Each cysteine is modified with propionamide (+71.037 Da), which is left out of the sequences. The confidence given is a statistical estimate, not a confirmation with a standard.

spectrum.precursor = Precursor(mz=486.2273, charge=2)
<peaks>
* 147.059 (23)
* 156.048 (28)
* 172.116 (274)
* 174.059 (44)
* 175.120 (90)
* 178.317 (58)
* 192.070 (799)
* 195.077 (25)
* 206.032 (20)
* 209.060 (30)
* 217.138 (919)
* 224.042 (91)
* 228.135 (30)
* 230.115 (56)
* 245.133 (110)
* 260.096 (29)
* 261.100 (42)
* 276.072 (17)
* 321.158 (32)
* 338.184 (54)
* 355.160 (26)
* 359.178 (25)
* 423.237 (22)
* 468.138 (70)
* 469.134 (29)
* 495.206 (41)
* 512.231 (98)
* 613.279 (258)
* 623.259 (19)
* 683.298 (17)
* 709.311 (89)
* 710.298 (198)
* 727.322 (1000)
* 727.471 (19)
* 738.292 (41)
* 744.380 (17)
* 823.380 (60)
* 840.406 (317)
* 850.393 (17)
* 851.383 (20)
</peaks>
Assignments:
175.120 → y1
217.138 → a2
228.135 → internal-LN
245.133 → b2
321.158 → y2-17
338.184 → y2
355.160 → y5-18(2+)
359.178 → b3
495.206 → y3-17
512.231 → y3
613.279 → y4
709.311 → y5-18
710.298 → y5-17
727.322 → y5
823.380 → y6-17
840.406 → y6
Hits:
#1 MLNTCYR, 0.99
Modifications: only the fixed ones; Intensity explained: 65%; Cleavages seen: 6 of 6; Order not shown by the fragments: none

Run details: The enzyme used for digestion was trypsin. Instrument: Orbitrap Fusion Lumos.